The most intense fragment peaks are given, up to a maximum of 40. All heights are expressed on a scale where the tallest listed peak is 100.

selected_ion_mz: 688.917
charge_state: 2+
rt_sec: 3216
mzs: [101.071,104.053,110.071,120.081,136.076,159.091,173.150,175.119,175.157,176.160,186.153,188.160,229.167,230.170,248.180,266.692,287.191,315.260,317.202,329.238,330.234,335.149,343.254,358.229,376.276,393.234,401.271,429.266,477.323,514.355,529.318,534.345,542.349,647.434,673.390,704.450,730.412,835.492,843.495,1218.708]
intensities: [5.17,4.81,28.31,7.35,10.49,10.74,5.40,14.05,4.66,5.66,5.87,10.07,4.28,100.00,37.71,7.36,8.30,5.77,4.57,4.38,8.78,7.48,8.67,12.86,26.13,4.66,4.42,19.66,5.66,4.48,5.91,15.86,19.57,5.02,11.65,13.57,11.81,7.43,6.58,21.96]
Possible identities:
* [+229.1629]-GAALMGIGTK[+229.1629], confident, 99%
Elemental formula: C55[13C]8H111N13[15N]2O16S | Calculated monoisotopic mass: 1375.8263 Da | Matched intensity: 57% | Cleavages seen: 9 of 9 | Protein: Acidic amino acid decarboxylase GADL1 (LOC100712040, A0A669BWY5) | Protein's organism: Oreochromis niloticus
Ions assigned: {"intact tag": 230.170, "y(1)+": 376.276, "b(3)+": 429.266, "b(4)+": 542.349, "y(3)+": 534.345, "y(5)+": 704.450, "b(2)+": 358.229, "b(6)+": 730.412, "b(5)+": 673.390, "a(2)+": 330.234, "b(1)+": 287.191, "y(6)+": 835.492, "b(7)+": 843.495, "y(2)+": 477.323, "y(4)+": 647.434, "immonium M": 104.053, "a(4)+": 514.355, "a(3)+": 401.271}

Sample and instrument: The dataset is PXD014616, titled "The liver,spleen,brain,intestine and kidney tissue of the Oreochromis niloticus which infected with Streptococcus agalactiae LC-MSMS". The biological material was derived from Oreochromis niloticus niloticus. Recorded for this sample: fraction: 10. Proteins were cut into peptides with trypsin. Instrument: Q Exactive, HCD.